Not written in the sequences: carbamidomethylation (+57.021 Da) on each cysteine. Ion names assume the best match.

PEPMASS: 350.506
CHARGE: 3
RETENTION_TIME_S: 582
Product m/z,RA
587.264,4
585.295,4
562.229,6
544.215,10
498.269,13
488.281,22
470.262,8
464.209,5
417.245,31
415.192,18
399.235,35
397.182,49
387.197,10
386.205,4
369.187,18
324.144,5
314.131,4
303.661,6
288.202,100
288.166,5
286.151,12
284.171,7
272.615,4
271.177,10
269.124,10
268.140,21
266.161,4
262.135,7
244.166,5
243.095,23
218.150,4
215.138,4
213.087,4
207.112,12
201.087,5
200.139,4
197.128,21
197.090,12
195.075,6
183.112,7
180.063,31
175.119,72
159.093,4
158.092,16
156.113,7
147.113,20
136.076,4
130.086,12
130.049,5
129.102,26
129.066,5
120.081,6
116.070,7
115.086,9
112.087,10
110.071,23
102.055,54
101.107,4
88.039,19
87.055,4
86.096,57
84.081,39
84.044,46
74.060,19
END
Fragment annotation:
y1 175.119
y2 288.202
y3 417.245
y4 488.281
b2 286.151
b3 415.192
b4 562.229
y1-NH3 158.092
y2-NH3 271.177
y3-H2O 399.235
b2-H2O 268.140
b2-NH3 269.124
b3-H2O 397.182
b4-H2O 544.215
b4-H2O++ 272.615
a1 102.055
a3 387.197
int AE 201.087
immonium E-H2O 84.044
immonium L/I 86.096
immonium R-NH3 112.087
Call: EREM[Oxidation]AEIR - 99%
Elemental formula: C41H72N14O16S
Calculated mass: 1048.4971 Da
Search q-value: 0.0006
Source protein: Lamin-B1 (LMNB1, P20700)
Protein positions: 343-350

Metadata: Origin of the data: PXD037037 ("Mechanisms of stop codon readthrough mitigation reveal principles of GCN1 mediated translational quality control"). The study's record names Caenorhabditis elegans and Homo sapiens. Digestion was done with trypsin. These are HCD spectra acquired on Q Exactive HF.